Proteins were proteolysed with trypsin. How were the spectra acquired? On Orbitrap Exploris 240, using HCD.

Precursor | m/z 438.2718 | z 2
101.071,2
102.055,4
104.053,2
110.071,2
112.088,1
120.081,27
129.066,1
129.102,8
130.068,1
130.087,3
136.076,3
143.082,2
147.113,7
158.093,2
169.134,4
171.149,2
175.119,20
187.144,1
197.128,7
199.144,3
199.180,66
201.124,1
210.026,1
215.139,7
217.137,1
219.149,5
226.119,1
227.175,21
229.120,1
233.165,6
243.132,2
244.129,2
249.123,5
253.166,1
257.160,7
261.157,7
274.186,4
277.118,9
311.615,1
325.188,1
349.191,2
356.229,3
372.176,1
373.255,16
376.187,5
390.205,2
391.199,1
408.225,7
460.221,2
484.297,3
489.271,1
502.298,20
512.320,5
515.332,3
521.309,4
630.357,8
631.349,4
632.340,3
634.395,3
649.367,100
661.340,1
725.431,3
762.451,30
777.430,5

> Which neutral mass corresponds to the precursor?
874.529 Da, i.e. (m/z − 1.00728) × 2.

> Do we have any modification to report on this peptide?
No, none.

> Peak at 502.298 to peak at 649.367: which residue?
A gap of 147.069 fits phenylalanine (F), residue mass 147.068.

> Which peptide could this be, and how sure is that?
ILFEVVR, confident

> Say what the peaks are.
{"175.119": "y1", "274.186": "y2", "373.255": "y3", "502.298": "y4", "649.367": "y5", "325.188": "y5(2+)", "762.451": "y6", "227.175": "b2", "158.093": "y1-NH3", "257.160": "y2-NH3", "631.349": "y5-H2O", "632.340": "y5-NH3", "199.180": "a2", "171.149": "int(VV-CO)", "199.144": "int(VV)", "201.124": "int(EV-CO)", "229.120": "int(EV)", "233.165": "int(LF-CO)", "249.123": "int(FE-CO)", "261.157": "int(LF)", "277.118": "int(FE)", "376.187": "int(FEV)", "390.205": "int(LFE)", "489.271": "int(LFEV)", "102.055": "imm(E)", "112.088": "imm(R-NH3)", "120.081": "imm(F)"}